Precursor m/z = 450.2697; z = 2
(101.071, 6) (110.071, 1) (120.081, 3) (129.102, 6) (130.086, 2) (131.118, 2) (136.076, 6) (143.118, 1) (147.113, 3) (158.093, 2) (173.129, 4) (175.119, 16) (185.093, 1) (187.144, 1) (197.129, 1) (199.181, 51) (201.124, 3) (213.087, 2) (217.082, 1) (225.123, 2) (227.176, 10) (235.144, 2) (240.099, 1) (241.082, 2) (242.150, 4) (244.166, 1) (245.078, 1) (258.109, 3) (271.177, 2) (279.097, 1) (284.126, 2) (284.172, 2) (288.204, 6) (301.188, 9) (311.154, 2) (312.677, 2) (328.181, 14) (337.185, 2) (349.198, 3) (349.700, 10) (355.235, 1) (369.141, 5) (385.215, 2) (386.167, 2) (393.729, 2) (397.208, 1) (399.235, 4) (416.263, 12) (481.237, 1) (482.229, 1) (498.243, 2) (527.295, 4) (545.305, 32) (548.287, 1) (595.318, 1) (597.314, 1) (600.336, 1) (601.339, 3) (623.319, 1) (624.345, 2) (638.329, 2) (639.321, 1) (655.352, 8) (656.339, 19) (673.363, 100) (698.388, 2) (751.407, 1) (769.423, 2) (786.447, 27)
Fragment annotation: y1 (175.119) | y2 (288.204) | y3 (416.263) | y4 (545.305) | y5 (673.363) | y5²⁺ (337.185) | y6 (786.447) | y6²⁺ (393.729) | b2 (227.176) | b3 (355.235) | y1-NH3 (158.093) | y2-NH3 (271.177) | y3-NH3 (399.235) | y4-H2O (527.295) | y5-H2O (655.352) | y5-NH3 (656.339) | y5-H2O²⁺ (328.181) | y6-NH3 (769.423) | y6-NH3²⁺ (385.215) | a2 (199.181) | int(QE-H2O) (240.099) | int(IQ) (242.150) | int(QE) (258.109) | int(QEQ) (386.167) | imm(Q) (101.071)
Top hit: LIQEQLR [weak]; alternatively LLQEQLR [weak]
I/L variants: identical fragment masses.

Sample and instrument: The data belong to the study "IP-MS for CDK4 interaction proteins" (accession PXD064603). Organism: Homo sapiens. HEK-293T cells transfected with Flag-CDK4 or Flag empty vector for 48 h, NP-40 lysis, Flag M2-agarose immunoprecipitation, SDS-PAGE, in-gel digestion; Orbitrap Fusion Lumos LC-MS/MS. Recorded for this sample: strain: HEK-293T; material: cells; genotype: Flag-CDK4 overexpression; treatment: anti-Flag immunoprecipitation; time: 48 h after transfection; extract: Flag M2-agarose pull-down, SDS-PAGE. Enzyme: trypsin. The fragmentation method was HCD, and the measurements were made on Orbitrap Fusion Lumos.